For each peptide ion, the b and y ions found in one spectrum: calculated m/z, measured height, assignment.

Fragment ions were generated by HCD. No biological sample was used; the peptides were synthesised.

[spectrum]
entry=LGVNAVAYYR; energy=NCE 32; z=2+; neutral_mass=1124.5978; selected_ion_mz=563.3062
171.113;180 [b2]
175.119;100 [y1]
270.181;80 [b3]
338.182;80 [y2]
384.224;50 [b4]
455.261;80 [b5]
501.246;180 [y3]
572.283;870 [y4]
671.351;750 [y5]
742.388;500 [y6]
856.431;1000 [y7]
955.500;100 [y8]
1012.521;330 [y9]

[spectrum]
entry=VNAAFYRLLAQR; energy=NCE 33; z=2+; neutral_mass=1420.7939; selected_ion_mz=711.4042
175.119;1000 [y1]
214.119;710 [b2]
285.156;700 [b3]
303.178;120 [y2]
356.193;210 [b4]
374.215;190 [y3]
378.746;10 [y6^2]
460.277;70 [y7^2]
487.299;200 [y4]
503.261;70 [b5]
533.811;80 [y8^2]
569.330;110 [y9^2]
600.383;350 [y5]
604.849;140 [y10^2]
661.870;120 [y11^2]
822.426;220 [b7]
935.510;80 [b8]
1048.594;220 [b9]
1119.631;220 [b10]
1137.653;50 [y9]
1247.690;420 [b11]

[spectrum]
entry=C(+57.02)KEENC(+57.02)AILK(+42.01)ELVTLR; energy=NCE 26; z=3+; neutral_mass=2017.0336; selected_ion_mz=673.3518
175.119;200 [y1]
389.251;490 [y3]
446.668;350 [b7^2]
450.779;80 [y7^2]
488.319;520 [y4]
503.210;80 [b8^2]
507.321;450 [y8^2]
601.403;470 [y5]
644.805;70 [b10^2]
709.326;110 [b11^2]
730.446;1000 [y6]
892.329;590 [b7]
900.551;890 [y7]
1005.413;590 [b8]
1013.635;780 [y8]
1118.497;240 [b9]
1126.719;220 [y9]

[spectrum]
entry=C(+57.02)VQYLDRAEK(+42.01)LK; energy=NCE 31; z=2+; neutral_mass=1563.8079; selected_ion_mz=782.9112
147.113;650 [y1]
260.106;1000 [b2]
260.197;580 [y2]
388.165;760 [b3]
430.302;450 [y3]
551.228;100 [b4]
559.345;60 [y4]
589.332;60 [y9^2]
653.362;820 [y10^2]
702.896;290 [y11^2]
779.339;80 [b6]
786.483;450 [y6]
901.510;400 [y7]
935.440;100 [b7]
1006.477;80 [b8]
1014.594;590 [y8]
1135.520;830 [b9]
1177.658;1000 [y9]
1418.710;510 [b11]